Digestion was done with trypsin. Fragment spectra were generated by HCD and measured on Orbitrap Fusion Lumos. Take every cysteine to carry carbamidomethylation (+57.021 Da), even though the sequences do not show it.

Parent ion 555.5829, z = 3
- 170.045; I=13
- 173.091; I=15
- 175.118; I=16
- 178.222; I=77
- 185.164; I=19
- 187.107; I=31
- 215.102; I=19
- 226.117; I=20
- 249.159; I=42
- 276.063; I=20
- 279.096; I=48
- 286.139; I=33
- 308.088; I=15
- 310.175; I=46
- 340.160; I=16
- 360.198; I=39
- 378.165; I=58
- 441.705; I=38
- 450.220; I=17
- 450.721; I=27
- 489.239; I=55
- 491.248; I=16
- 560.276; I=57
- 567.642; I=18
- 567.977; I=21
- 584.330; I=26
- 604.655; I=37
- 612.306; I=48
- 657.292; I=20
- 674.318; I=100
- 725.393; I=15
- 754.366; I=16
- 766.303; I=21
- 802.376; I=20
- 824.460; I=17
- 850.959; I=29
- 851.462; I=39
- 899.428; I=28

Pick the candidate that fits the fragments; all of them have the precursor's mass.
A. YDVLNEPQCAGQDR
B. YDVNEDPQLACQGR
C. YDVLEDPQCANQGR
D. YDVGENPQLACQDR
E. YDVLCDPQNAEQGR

Option E. Ion types: b and y; matched: 4 for A, 4 for B, 5 for C, 3 for D and 12 for E.

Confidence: very strong, 99%
Interpreted peaks:
y(1)	175.118
int DV-CO	187.107
int DV	215.102
int PQ	226.117
int CD	276.063
b(2)	279.096
int PQN	340.160
y(3)	360.198
b(3)	378.165
y(8)-NH3++	441.705
y(8)++	450.220
y(4)	489.239
b(4)	491.248
y(5)	560.276
y(6)-NH3	657.292
y(6)	674.318
b(6)	766.303
y(7)	802.376
y(8)	899.428